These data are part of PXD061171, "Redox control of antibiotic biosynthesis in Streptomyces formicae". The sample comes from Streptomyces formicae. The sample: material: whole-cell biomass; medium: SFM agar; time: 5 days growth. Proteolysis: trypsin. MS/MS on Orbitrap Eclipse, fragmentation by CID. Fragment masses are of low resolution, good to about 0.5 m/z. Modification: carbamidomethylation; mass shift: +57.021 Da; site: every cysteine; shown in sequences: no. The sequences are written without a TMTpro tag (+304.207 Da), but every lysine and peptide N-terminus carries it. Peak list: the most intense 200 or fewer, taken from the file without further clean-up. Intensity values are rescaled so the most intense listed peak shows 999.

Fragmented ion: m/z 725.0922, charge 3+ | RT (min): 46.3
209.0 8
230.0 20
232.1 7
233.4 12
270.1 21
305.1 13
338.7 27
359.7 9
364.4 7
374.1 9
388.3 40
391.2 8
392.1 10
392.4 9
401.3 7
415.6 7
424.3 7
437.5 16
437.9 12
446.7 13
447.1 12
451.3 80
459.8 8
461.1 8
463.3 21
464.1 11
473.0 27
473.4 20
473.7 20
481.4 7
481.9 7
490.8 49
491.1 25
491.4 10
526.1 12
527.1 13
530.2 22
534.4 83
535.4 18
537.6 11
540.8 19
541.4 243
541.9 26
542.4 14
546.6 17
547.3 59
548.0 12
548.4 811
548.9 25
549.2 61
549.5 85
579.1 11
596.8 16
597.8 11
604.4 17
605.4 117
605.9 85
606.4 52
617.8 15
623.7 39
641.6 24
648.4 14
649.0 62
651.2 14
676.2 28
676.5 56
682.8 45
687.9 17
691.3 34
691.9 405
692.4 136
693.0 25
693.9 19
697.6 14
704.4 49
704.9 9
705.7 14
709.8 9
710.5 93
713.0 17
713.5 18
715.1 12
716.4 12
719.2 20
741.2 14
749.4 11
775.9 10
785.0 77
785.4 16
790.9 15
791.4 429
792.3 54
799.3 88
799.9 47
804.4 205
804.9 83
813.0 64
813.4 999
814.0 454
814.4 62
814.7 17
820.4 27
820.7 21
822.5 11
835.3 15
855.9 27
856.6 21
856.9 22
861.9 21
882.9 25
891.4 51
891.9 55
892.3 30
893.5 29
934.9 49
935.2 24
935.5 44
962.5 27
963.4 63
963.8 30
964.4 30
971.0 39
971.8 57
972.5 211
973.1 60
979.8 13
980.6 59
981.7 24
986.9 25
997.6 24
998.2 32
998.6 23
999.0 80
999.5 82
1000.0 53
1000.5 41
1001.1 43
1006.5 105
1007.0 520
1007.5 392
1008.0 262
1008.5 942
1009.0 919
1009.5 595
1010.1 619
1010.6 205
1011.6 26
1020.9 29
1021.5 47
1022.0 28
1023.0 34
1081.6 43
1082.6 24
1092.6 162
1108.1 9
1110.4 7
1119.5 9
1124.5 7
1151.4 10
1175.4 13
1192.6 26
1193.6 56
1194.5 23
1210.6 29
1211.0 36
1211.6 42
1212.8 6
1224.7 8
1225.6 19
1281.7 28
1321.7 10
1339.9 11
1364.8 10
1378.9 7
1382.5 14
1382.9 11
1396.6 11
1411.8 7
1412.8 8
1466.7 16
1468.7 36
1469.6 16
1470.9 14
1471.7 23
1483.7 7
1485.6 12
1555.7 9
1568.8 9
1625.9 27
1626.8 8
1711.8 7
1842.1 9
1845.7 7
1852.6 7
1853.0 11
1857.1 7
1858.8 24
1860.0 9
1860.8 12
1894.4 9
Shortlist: {"SAAAADTAETKPK": "very strong"}
Modified residues: only the fixed ones
Mass error: -1.1 ppm
Matched intensity: 31%
Backbone bonds with an ion: 12 of 12
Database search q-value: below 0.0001
Neutral mass: 2172.255 Da
Order not shown by the fragments: none
Fragment ions:
- b_11(2+), 813.4
- y_2, 548.4
- b_6, 791.4
- y_7(2+), 691.9
- y_4(2+) or y_10-H2O(3+), 541.4
- b_11-H2O(2+), 804.4
- b_9, 1092.6
- b_4, 605.4
- y_5(2+), 605.9
- b_3, 534.4
- y_1, 451.3
- y_9(2+), 785.0
- y_3, 980.6
- b_10, 1193.6
- b_5, 676.5
- b_6 M+1, 792.3
- y_12(2+), 891.4
- b_11, 1625.9
- y_6(2+), 641.6
- y_3 M+1, 981.7
- b_10 M+1, 1194.5
- b_2, 463.3
- y_10(2+), 820.7
- b_12(2+), 861.9
- b_3 M+1, 535.4
- b_11 M+1, 1626.8